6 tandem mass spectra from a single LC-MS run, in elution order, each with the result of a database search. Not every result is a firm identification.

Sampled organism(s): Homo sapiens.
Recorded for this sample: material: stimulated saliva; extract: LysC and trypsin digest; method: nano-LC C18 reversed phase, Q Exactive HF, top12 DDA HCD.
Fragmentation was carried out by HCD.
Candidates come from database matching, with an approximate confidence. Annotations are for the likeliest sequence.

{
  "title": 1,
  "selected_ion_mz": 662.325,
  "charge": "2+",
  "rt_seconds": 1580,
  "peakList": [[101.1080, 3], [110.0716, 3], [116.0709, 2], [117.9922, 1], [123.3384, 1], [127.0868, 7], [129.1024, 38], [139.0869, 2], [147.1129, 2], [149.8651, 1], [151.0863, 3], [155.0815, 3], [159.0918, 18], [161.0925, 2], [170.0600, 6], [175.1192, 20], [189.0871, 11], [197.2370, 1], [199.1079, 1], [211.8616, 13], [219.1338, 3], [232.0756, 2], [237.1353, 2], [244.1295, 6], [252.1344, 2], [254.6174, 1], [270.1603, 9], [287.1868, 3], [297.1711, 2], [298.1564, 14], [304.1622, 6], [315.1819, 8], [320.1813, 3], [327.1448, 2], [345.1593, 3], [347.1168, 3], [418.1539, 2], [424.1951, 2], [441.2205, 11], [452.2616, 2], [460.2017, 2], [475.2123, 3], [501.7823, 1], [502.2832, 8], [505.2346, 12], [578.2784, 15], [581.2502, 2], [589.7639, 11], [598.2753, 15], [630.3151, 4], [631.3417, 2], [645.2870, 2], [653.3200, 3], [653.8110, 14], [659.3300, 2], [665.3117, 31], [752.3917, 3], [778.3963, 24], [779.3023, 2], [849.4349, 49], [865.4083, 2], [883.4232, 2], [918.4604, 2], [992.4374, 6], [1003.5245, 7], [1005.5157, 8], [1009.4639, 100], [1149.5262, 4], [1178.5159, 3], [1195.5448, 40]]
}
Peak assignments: y1 +R 175.1192; y2 +E 304.1622; y3 +H 441.2205; y4 +H 578.2784; y5 +S 665.3117; y6 +L 778.3963; y7 +A 849.4349; y8 +C(cam) 1009.4639; y8^2 505.2346; y9 +W 1195.5448; y9^2 598.2753; b2 +KW 315.1819; b3 +C(cam) 475.2123; b5 +AL 659.3300; b7 +SH 883.4232; b9 +HE 1149.5262; y3-NH3 424.1951; y8-NH3 992.4374; y9-NH3 1178.5159; y9-NH3^2 589.7639; b2-H2O 297.1711; b2-NH3 298.1564; b7-H2O 865.4083; a1 101.1080; a2 287.1868; a5 631.3417; precursor-H2O^2 653.3200; precursor-NH3^2 653.8110; int. C(cam)A 232.0756; int. C(cam)AL 345.1593; int. WC(cam) 347.1168; int. WC(cam)A 418.1539; imm. H 110.0716; imm. W 159.0918
Peptide call: KWC(cam)ALSHHER
Match confidence: 0.99
Backbone bonds with an ion: 9 of 9 | From protein: Serotransferrin (TF, P02787) | Taxon: Homo sapiens | Measured neutral mass: 1322.635 Da | Order taken from the database: none

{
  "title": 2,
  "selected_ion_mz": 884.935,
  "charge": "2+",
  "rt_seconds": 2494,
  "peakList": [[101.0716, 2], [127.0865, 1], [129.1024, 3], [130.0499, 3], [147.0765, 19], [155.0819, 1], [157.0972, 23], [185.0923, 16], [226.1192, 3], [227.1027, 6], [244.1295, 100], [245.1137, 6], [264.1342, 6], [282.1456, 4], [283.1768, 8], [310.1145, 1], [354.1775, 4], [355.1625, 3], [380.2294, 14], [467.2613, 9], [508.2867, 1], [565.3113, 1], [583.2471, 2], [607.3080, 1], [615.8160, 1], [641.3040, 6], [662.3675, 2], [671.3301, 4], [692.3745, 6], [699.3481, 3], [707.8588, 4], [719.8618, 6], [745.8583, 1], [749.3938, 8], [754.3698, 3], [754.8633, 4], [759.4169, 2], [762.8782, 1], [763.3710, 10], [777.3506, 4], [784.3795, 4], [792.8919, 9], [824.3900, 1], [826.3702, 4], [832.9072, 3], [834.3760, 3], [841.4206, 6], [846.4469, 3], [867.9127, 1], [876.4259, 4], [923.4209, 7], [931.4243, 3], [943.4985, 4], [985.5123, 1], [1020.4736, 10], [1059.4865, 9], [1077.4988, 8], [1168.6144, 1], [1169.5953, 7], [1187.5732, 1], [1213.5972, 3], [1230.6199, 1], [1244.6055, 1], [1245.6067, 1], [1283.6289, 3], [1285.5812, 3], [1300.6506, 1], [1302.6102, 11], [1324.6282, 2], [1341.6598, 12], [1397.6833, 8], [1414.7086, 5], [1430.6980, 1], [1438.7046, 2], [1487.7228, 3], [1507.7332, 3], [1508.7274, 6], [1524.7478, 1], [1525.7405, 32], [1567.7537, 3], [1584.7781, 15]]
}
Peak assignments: y1 +Q 147.0765; y2 +P 244.1295; y8 826.3702; y9 +P 923.4209; y10 +P 1020.4736; y11 +G 1077.4988; y13 +PQ 1302.6102; y14 +K 1430.6980; y15 +G 1487.7228; y16 +P 1584.7781; y16^2 792.8919; y17^2 +P 841.4206; b2 +SP 185.0923; b3 +P 282.1456; b5 +GK 467.2613; b7 +PQ 692.3745; b8 +G 749.3938; b9 +P 846.4469; b10 +P 943.4985; b12 +PQ(deam) 1169.5953; b14 +GG 1283.6289; b15 +N 1397.6833; b15^2 699.3481; b16 +Q 1525.7405; b16^2 763.3710; y1-NH3 130.0499; y2-H2O 226.1192; y2-NH3 227.1027; y3-H2O 354.1775; y3-NH3 355.1625; y6-NH3 583.2471; y13-NH3 1285.5812; y16-NH3 1567.7537; y16-NH3^2 784.3795; y17-NH3^2 832.9072; b3-H2O 264.1342; b16-H2O 1507.7332; b16-NH3 1508.7274; b16-H2O^2 754.3698; b16-NH3^2 754.8633; a2 157.0972; precursor-NH3^2 876.4259; int. PG-CO 127.0865; int. PG 155.0819; int. PGK 283.1768; int. PPGK 380.2294; int. PGKPQ 508.2867; int. PGKPQG 565.3113; imm. Q 101.0716
Peptide call: SPPGKPQGPPPQ(deam)GGNQPQ
Match confidence: 0.95
Backbone bonds with an ion: 14 of 17 | Measured neutral mass: 1767.855 Da | Order taken from the database: P6-Q7, P11-Q12

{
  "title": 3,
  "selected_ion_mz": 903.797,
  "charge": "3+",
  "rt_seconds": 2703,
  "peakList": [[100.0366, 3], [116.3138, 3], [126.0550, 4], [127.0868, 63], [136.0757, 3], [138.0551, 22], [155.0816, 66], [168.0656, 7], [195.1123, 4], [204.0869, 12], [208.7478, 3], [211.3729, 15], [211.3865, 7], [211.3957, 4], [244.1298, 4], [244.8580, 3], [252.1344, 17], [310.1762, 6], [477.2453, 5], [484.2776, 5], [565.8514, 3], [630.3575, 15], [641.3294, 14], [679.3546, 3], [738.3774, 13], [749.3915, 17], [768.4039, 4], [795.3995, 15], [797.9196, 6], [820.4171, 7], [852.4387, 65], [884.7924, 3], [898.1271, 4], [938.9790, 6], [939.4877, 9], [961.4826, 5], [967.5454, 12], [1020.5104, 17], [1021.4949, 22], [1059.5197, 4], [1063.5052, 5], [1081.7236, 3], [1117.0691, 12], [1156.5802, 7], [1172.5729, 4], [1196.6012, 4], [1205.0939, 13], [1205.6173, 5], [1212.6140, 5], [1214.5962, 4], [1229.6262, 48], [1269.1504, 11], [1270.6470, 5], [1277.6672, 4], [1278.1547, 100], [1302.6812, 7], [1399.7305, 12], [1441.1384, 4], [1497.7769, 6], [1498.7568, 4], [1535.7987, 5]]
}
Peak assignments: y6 641.3294; y7 +P 738.3774; y8 +G 795.3995; y10 +PQ 1020.5104; y12 +GK 1205.6173; y13 +P 1302.6812; y14 +P 1399.7305; y19^2 938.9790; y23^2 1117.0691; y25^2 +PQ 1229.6262; y26^2 +P 1278.1547; y26^3 852.4387; y27^3 +P 884.7924; b2 +GP 155.0816; b3 +P 252.1344; b5 +PQ 477.2453; b11 1059.5197; y2-H2O 244.1298; y26-H2O^2 1269.1504; a2 127.0868; precursor-NH3^3 898.1271; int. PP 195.1123; y19^2 iso1 939.4877
Peptide call: GPPPQGGNKPQ(deam)GPPPPGKPQGPPPQGDK
Match confidence: 0.75
Next best: GPPPQGGNKPQGPPPPGKPQ(deam)GPPPQGDK, 0.10; anything else, 0.15
Measured neutral mass: 2708.369 Da

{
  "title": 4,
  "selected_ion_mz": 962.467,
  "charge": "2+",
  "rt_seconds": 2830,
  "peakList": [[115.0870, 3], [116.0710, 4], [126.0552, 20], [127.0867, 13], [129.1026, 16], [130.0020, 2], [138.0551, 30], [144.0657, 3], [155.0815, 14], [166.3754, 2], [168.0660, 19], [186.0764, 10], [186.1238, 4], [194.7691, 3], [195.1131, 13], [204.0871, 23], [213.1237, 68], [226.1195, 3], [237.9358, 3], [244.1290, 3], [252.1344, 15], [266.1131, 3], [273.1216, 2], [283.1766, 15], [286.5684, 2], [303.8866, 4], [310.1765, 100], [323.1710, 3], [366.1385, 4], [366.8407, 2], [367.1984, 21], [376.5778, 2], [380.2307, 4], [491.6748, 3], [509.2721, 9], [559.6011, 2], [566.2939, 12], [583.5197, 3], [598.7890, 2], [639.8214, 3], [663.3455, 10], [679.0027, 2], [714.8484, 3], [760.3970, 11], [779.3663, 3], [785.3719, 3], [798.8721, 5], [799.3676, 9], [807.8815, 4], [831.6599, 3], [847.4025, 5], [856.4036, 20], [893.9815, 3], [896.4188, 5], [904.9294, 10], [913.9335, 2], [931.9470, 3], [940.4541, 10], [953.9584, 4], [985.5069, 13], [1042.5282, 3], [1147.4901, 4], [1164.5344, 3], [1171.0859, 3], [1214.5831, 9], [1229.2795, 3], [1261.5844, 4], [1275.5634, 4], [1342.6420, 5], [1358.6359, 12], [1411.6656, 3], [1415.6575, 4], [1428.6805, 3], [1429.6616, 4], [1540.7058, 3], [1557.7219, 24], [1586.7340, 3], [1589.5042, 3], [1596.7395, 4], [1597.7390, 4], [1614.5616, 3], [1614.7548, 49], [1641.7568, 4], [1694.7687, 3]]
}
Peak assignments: y1 +P 116.0710; y2 +P 213.1237; y3 +P 310.1765; y4 +G 367.1984; y12 1164.5344; y13 +P 1261.5844; y14 +P 1358.6359; y15 +G 1415.6575; y17 +PE 1641.7568; y19^2 +GK 913.9335; b2 +PG 155.0815; b3 +K 283.1766; b4 +P 380.2307; b5 +E 509.2721; b6 +G 566.2939; b7 +P 663.3455; b8 +P 760.3970; b10 +PQ 985.5069; b11 +G 1042.5282; b13 +GN(deam) 1214.5831; b14 +Q 1342.6420; b15 +S 1429.6616; b16 +Q 1557.7219; b16^2 779.3663; b17 +G 1614.7548; b17^2 807.8815; b18^2 +P 856.4036; b19^2 +P 904.9294; y2-H2O 195.1131; y12-NH3 1147.4901; b13-H2O^2 598.7890; b15-H2O 1411.6656; b16-NH3 1540.7058; b17-H2O 1596.7395; b17-NH3 1597.7390; b17-H2O^2 798.8721; b17-NH3^2 799.3676; b18-NH3 1694.7687; b18-H2O^2 847.4025; b19-NH3^2 896.4188; a2 127.0867; precursor-NH3^2 953.9584; int. GK 186.1238; int. PQ 226.1195; int. GPP 252.1344; int. SQG 273.1216; int. PPQ 323.1710
Peptide call: PGKPEGPPPQGGN(deam)QSQGPPP
Match confidence: 0.90
Next best: PGKPEGPPPQGGNQ(deam)SQGPPP, 0.05
Backbone bonds with an ion: 17 of 19 | From protein: Basic salivary proline-rich protein 3 (PRB3, Q04118) | Taxon: Homo sapiens | Measured neutral mass: 1922.919 Da | Order taken from the database: P9-Q10, G12-N13

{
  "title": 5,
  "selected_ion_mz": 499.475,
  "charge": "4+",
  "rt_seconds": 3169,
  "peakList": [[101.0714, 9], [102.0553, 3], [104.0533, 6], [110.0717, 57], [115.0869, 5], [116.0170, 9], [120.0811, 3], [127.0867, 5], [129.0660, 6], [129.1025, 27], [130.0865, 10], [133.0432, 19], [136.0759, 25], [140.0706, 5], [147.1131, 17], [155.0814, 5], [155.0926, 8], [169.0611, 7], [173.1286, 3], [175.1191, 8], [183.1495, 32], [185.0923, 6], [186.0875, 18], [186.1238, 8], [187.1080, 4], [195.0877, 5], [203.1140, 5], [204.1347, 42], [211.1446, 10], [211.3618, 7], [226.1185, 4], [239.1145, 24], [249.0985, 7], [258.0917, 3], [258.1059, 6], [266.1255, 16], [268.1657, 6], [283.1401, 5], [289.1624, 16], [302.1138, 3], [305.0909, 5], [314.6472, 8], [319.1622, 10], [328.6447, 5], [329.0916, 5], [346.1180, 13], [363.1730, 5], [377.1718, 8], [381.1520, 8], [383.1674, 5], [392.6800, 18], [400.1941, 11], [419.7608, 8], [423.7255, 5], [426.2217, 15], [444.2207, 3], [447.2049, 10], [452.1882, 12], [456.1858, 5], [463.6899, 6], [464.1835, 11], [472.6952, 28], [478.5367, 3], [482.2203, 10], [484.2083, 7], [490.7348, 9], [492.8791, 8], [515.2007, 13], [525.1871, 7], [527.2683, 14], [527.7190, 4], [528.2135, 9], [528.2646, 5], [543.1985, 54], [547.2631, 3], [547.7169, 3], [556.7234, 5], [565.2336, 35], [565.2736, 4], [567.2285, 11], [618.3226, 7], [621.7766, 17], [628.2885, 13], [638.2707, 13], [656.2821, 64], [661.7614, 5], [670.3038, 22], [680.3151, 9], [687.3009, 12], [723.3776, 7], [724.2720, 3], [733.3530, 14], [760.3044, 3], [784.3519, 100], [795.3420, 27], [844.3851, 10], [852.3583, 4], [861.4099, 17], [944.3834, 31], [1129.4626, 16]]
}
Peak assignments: y1 +R 175.1191; y3 +GG 289.1624; y4 +H 426.2217; y5 +T 527.2683; y6 +C(cam) 687.3009; y7 +P 784.3519; y7^2 392.6800; y8 +C(cam) 944.3834; y8^2 472.6952; y10 +GQ 1129.4626; y10^2 565.2336; y11^2 +L 621.7766; y12^2 +P 670.3038; y12^3 447.2049; b2 +TH 239.1145; b4 +SG 383.1674; b5 +C(cam) 543.1985; b6 +L 656.2821; b6^2 328.6447; b7^2 +P 377.1718; y8-H2O^2 463.6899; y8-NH3^2 464.1835; y9-H2O^2 527.7190; y9-NH3^2 528.2135; y10-NH3^2 556.7234; b5-H2O 525.1871; b6-H2O 638.2707; a5 515.2007; a6 628.2885; int. LP-CO 183.1495; int. GQ 186.0875; int. HG 195.0877; int. LP 211.1446; int. C(cam)P 258.0917; int. PLG 268.1657; int. SGC(cam) 305.0909; int. GQC(cam) 346.1180; imm. Q 101.0714; imm. H 110.0717; imm. C(cam) 133.0432
Peptide call: THSGC(cam)LPLGQC(cam)PC(cam)THGGR
Match confidence: 0.99
Backbone bonds with an ion: 13 of 17 | From protein: Mucin-5B (MUC5B, Q9HC84) | Taxon: Homo sapiens | Measured neutral mass: 1993.871 Da | Order taken from the database: T1-H2, S3-G4, G9-Q10

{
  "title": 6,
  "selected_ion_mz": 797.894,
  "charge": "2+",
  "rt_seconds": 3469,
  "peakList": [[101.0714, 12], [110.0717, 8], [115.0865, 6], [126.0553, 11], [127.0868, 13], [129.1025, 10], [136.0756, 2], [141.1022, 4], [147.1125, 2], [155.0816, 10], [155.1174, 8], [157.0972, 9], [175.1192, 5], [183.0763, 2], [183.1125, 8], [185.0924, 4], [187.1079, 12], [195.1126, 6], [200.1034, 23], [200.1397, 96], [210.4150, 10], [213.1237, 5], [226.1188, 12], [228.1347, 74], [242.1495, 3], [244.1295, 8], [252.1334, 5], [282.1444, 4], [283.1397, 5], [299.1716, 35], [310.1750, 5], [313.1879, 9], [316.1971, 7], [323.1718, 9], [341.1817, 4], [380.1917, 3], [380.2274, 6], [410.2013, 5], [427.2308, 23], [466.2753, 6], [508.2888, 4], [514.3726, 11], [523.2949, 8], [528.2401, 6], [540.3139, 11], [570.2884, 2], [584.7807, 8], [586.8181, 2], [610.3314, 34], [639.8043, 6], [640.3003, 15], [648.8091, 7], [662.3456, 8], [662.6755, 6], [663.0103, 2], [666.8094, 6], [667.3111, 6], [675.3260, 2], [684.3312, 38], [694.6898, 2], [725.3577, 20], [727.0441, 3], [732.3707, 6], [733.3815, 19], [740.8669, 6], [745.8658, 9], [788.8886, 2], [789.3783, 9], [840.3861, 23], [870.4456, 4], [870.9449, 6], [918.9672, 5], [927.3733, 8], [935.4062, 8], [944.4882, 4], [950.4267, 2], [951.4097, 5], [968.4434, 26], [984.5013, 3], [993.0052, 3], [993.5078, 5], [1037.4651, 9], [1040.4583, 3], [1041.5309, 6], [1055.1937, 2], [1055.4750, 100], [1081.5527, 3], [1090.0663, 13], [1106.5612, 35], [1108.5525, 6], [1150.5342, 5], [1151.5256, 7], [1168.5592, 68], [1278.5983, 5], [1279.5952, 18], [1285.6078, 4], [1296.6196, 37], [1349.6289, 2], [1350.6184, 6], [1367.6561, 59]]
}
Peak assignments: y1 +K 147.1125; y2 +Y 310.1750; y3 +R 466.2753; y4 +G 523.2949; y5 +S 610.3314; y6 +D 725.3577; y7 +D 840.3861; y8 +Q 968.4434; y9 +S 1055.4750; y9^2 528.2401; y10 +L 1168.5592; y10^2 584.7807; y11 +Q 1296.6196; y11^2 648.8091; y12 +A 1367.6561; y12^2 684.3312; y13^2 +I 740.8669; b2 +NI 228.1347; b3 +A 299.1716; b4 +Q 427.2308; b5 +L 540.3139; b12 1285.6078; y1-H2O 129.1025; y8-H2O 950.4267; y8-NH3 951.4097; y9-H2O 1037.4651; y10-NH3 1151.5256; y11-H2O 1278.5983; y11-NH3 1279.5952; y11-H2O^2 639.8043; y11-NH3^2 640.3003; y12-H2O 1349.6289; y12-NH3 1350.6184; y12-H2O^2 675.3260; b3-NH3 282.1444; b4-NH3 410.2013; a2 200.1397; precursor-H2O^2 788.8886; precursor-NH3^2 789.3783; int. AQ 200.1034; int. QL 242.1495; int. IAQ 313.1879; imm. Q 101.0714; imm. Y 136.0756
Peptide call: NIAQLSQDDSGRYK
Match confidence: 0.99
Backbone bonds with an ion: 13 of 13 | From protein: Polymeric immunoglobulin receptor (PIGR, P01833) | Taxon: Homo sapiens | Measured neutral mass: 1593.773 Da | Order taken from the database: none